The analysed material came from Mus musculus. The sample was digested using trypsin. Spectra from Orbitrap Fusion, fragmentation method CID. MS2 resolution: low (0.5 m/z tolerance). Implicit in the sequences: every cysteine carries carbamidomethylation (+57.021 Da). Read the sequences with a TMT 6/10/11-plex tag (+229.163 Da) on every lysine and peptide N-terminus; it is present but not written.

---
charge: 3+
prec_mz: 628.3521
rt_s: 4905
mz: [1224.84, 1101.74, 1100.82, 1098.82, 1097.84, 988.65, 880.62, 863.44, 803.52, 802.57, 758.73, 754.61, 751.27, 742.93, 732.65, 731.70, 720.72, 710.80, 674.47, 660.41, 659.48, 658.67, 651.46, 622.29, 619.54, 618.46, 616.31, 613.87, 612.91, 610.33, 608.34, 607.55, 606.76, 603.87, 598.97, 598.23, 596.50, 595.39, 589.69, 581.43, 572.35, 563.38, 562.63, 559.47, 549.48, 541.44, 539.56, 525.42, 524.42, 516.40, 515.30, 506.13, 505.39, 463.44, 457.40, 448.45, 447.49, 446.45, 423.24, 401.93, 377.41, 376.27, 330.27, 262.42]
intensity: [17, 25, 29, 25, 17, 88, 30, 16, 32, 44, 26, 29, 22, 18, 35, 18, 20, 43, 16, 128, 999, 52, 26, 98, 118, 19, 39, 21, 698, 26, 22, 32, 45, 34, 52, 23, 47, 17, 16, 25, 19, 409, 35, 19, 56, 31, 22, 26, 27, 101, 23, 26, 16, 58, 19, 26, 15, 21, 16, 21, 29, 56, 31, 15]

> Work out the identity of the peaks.
463.44 y2 +SK, 562.63 y3 +V, 659.48 y4 +P, 758.73 y5 +V, 448.45 y6++ +H, 506.13 y7++ +D, 541.44 y8++ +A, 598.97 y9++ +D, 802.57 b5, 988.65 b7 +AD, 563.38 b8++ +H, 612.91 b9++ +V, 754.61 b12++ +PVS, 446.45 y2-NH3, 622.29 precursor-H2O+++, 660.41 y4 isotope

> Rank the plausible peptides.
VNMLDADHVPVSK, 0.99

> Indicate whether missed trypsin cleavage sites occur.
It has none.

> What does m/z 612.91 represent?
The peak at m/z 612.91 is b9++: the first 9 residues (VNMLDADHV), charge 2+.

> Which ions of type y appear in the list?
y2, y3, y4, y5, y6, y7, y8 and y9.

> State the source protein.
Plakophilin-2 (Pkp2, Q9CQ73), residues 315 to 327.